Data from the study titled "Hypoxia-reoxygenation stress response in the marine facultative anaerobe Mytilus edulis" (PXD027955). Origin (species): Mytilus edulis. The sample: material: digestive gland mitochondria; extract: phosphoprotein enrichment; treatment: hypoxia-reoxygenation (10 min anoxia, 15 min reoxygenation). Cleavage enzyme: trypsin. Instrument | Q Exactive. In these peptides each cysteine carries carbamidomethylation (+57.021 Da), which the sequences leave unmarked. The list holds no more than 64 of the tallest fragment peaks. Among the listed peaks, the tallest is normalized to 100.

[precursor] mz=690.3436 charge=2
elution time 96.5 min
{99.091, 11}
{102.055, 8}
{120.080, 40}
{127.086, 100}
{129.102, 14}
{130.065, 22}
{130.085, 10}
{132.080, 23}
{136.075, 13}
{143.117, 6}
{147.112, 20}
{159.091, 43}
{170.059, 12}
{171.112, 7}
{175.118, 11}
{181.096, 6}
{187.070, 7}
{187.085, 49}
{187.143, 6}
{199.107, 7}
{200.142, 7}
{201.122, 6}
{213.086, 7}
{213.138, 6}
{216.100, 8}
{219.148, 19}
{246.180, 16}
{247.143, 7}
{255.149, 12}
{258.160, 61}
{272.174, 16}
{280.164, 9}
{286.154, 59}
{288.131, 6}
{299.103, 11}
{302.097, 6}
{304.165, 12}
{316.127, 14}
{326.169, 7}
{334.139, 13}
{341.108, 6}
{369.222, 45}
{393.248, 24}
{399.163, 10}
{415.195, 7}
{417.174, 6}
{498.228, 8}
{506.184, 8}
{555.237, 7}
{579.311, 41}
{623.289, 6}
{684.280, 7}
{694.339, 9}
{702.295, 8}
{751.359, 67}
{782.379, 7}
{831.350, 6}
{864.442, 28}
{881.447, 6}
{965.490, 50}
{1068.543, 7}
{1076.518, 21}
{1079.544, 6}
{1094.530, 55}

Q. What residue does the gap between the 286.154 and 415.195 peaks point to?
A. Measured gap 129.041 versus residue mass 129.043: a match to glutamate (E).

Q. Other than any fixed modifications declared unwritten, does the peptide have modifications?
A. Modifications to report: none.

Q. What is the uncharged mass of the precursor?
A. Mass (neutral) 1378.673 Da, computed as (m/z − 1.00728) × 2.

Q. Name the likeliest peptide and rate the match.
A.
1. VWETLGDGEFVK - 0.99

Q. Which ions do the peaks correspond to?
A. 102.055: imm(E), 120.080: imm(F), 129.102: y1-H2O, 130.085: y1-NH3, 143.117: int. LG-CO, 147.112: y1, 159.091: imm(W), 171.112: int. LG, 187.070: int. GE, 219.148: int. FV-CO, 246.180: y2, 247.143: int. FV, 258.160: a2, 286.154: b2, 288.131: int. WE-CO, 302.097: int. DGE, 316.127: int. WE, 334.139: int. GEF, 393.248: y3, 399.163: int. WET-H2O, 415.195: b3, 417.174: int. WET, 498.228: b4-H2O, 579.311: y5, 694.339: y6, 751.359: y7, 864.442: y8, 965.490: y9, 1076.518: y10-H2O, 1094.530: y10

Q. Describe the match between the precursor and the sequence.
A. That is an error of -3.1 ppm, since the calculated m/z is 690.3457.

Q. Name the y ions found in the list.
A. y1, y2, y3, y5, y6, y7, y8, y9 and y10.